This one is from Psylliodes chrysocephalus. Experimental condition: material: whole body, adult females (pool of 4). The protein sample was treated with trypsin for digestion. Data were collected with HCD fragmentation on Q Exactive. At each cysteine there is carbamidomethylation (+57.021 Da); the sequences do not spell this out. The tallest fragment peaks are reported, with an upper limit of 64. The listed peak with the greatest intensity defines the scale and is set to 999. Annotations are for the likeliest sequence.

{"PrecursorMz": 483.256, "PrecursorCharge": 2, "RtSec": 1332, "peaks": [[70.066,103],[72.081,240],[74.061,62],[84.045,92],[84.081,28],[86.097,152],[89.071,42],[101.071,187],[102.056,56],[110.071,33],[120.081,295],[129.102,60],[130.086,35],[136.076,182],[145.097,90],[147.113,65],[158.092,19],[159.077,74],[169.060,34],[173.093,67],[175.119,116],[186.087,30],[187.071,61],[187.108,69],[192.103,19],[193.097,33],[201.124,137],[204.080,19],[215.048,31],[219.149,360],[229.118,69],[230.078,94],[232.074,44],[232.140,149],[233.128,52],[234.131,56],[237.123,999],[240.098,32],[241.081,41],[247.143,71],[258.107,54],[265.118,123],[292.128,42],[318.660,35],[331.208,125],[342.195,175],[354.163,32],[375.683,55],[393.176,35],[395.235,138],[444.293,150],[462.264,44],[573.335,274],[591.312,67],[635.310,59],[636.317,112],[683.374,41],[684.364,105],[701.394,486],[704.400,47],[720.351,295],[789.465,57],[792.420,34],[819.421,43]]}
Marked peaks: immonium V = 72.081, a1 = 74.061, immonium E-H2O = 84.045, immonium L/I = 86.097, immonium Q = 101.071, immonium E = 102.056, immonium Y = 136.076, y1-NH3 = 158.092, y1 = 175.119, y2 = 232.140, a2 = 237.123, int(QE-H2O) = 240.098, int(QE) = 258.107, b2 = 265.118, int(YQ) = 292.128, y3 = 331.208, y6-H2O 2+ = 342.195, b3 = 393.176, y4 = 444.293, y5 = 573.335, y6-NH3 = 684.364, y6 = 701.394
ID: TYQELVGR
Confidence: 99%
Formula: C42H68N12O14; Calculated monoisotopic mass: 964.4978 Da; Matched intensity: 55%; Bond coverage: 6 of 7; Protein: Glutamate synthase [NADH] (PSYICH_LOCUS5645, A0A9P0GCQ0); Residues: 1182-1189; Measured neutral mass: 964.497 Da; Stretches of unproven order: T1-Y2